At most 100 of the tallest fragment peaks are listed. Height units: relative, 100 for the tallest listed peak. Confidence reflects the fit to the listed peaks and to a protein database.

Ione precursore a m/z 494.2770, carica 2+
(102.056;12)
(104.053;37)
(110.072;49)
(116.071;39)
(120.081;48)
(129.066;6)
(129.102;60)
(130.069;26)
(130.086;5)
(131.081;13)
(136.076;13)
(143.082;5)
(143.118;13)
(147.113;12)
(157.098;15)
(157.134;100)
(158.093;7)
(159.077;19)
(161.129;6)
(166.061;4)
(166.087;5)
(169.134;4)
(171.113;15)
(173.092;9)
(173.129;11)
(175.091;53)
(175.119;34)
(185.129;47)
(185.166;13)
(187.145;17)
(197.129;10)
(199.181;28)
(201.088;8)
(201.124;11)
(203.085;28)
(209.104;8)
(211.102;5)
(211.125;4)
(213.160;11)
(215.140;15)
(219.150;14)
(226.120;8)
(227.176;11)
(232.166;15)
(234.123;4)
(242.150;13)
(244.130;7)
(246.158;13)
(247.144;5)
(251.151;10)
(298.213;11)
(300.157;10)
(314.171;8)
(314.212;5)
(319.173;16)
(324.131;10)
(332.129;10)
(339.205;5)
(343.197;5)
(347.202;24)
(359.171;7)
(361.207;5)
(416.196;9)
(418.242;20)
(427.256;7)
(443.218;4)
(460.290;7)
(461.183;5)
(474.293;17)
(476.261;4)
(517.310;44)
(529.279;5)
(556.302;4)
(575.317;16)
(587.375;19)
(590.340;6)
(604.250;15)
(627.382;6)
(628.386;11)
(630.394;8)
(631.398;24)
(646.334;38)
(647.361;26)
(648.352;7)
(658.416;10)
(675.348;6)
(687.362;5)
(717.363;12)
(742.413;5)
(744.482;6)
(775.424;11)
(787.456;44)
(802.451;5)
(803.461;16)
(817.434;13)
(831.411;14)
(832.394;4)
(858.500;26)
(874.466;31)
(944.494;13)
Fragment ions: -
Candidates: not identified
Observed mass: 986.539 Da

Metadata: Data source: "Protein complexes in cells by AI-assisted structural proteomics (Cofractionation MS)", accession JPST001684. Origin (species): Bacillus subtilis subsp. subtilis str. 168. Recorded for this sample: strain: 168. The sample was digested using trypsin. Source instrument: Q Exactive.